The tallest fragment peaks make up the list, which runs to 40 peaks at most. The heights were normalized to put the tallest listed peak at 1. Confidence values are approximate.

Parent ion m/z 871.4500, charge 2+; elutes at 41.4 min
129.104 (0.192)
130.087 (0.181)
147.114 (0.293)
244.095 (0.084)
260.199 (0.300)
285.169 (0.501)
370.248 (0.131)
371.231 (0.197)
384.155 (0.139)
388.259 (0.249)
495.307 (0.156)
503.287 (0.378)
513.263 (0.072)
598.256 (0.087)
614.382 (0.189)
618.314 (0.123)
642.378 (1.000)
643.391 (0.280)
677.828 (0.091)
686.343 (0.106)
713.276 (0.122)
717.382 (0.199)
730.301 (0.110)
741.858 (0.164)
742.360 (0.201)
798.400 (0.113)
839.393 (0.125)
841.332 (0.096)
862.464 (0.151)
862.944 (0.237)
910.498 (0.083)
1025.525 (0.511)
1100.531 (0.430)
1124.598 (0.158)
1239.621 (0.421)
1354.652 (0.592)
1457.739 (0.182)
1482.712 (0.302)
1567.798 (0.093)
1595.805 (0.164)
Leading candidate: AGRPLFPGNDVDDQLK
Est. probability: 0.90
Modifications: none | Chemical formula: C76H120N22O25 | Theoretical neutral mass: 1740.8795 Da | Backbone bonds with an ion: 10 of 15 | Measured neutral mass: 1740.885 Da
Fragment assignments:
* 642.378 = b6+
* 1354.652 = b13+
* 1025.525 = b10+
* 285.169 = b3+
* 1100.531 = y10+
* 1239.621 = b12+
* 503.287 = y4+
* 1482.712 = b14+
* 260.199 = y2+
* 147.114 = y1+
* 388.259 = y3+
* 862.944 = parent-NH3++
* 742.360 = b14++ isotope
* 717.382 = y6+
* 371.231 = y3-NH3+
* 129.104 = y1-H2O+
* 614.382 = a6+
* 1457.739 = y13+
* 130.087 = y1-NH3+
* 1595.805 = b15+
* 741.858 = b14++
* 1124.598 = b11+
* 495.307 = b5+
* 384.155 = internal PGND
* 370.248 = y3-H2O+
* 618.314 = y5+
* 798.400 = b15++
* 1567.798 = a15+
* 677.828 = b13++
* 598.256 = internal PGNDVD
* 244.095 = internal DQ
* 910.498 = b9+
* 513.263 = b10++

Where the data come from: The sample under study is from Homo sapiens. Precursors were fragmented using HCD.